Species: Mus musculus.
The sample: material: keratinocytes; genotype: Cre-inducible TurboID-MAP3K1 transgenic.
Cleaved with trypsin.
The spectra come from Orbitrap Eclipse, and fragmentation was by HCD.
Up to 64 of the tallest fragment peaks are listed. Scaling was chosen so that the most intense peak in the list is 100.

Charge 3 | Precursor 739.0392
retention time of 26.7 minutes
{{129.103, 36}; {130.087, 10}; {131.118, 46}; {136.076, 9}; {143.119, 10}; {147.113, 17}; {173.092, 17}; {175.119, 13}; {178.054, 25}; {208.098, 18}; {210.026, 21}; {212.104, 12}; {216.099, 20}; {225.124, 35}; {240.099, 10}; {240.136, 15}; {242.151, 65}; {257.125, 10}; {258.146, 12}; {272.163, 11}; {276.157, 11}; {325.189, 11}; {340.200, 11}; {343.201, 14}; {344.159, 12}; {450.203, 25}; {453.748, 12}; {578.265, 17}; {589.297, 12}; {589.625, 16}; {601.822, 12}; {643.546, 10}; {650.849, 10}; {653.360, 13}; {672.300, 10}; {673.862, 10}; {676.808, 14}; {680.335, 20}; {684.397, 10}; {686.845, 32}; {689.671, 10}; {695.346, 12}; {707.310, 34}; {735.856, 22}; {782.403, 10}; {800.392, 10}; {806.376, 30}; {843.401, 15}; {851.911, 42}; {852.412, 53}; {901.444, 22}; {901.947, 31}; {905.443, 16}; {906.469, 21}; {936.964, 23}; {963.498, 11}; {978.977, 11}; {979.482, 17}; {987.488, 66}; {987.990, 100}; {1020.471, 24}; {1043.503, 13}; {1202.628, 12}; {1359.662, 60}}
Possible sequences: unidentified